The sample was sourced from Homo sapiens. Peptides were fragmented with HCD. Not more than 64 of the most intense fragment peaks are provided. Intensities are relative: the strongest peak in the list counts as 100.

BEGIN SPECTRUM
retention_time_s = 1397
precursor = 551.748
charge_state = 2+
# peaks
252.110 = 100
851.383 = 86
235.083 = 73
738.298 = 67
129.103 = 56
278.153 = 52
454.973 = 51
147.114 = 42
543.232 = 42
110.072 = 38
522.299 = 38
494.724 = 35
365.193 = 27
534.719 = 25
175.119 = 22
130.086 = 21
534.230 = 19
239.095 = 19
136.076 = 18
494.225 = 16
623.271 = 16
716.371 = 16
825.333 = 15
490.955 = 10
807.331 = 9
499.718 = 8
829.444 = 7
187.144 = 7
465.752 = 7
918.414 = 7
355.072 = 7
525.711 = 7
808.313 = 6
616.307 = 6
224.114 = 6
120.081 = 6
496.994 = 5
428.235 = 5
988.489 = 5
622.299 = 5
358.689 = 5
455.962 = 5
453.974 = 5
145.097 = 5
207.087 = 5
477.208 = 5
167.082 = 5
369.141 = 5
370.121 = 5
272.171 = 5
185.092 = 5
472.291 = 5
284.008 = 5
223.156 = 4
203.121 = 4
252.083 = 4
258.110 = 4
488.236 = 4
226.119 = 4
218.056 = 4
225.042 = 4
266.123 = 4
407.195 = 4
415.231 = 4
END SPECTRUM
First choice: NHIDESEMK [confident]
Mods: none; Chemical formula: C44H71N13O18S; Share of listed intensity explained: 64%; Observed mass: 1101.481 Da; Order not shown by the fragments: none
Matched peaks:
110.07,immonium H
129.10,y1-H2O
130.09,y1-NH3
147.11,y1
224.11,a2
235.08,b2-NH3
252.11,b2
278.15,y2
365.19,b3
407.20,y3
494.23,y4
494.72,y8 2+
543.23,p-NH3 2+
623.27,y5
738.30,y6
807.33,b7-H2O
808.31,b7-NH3
825.33,b7
851.38,y7